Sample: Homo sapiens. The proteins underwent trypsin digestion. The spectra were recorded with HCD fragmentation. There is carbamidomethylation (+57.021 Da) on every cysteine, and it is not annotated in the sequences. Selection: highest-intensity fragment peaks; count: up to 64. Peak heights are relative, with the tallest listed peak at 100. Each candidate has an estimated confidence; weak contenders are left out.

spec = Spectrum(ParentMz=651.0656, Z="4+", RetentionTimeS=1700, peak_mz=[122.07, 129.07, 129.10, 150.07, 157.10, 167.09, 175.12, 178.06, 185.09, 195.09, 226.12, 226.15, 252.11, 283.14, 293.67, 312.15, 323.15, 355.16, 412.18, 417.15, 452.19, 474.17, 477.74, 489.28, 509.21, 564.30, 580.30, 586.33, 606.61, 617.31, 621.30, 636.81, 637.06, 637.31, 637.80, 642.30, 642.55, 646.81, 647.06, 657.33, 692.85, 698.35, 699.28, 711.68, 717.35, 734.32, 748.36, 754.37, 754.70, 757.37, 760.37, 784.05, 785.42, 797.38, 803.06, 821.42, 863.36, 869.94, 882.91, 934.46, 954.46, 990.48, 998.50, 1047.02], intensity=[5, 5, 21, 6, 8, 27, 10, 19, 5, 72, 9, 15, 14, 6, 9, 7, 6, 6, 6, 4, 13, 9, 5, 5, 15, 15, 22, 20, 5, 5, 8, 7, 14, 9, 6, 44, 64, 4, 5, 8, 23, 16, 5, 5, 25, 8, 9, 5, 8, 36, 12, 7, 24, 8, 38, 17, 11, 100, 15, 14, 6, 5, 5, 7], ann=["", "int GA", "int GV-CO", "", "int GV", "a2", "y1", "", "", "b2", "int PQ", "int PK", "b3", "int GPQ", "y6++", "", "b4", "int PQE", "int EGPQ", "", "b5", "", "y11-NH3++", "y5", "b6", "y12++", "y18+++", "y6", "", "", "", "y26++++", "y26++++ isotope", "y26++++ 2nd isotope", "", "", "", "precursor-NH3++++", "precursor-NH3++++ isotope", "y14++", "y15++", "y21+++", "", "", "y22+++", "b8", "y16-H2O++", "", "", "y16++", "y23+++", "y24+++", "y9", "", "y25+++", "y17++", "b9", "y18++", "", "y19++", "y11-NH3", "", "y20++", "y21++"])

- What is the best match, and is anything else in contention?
  #1 GHGAEGPQEPKEAADRADGAAPGVASR - confident, 99%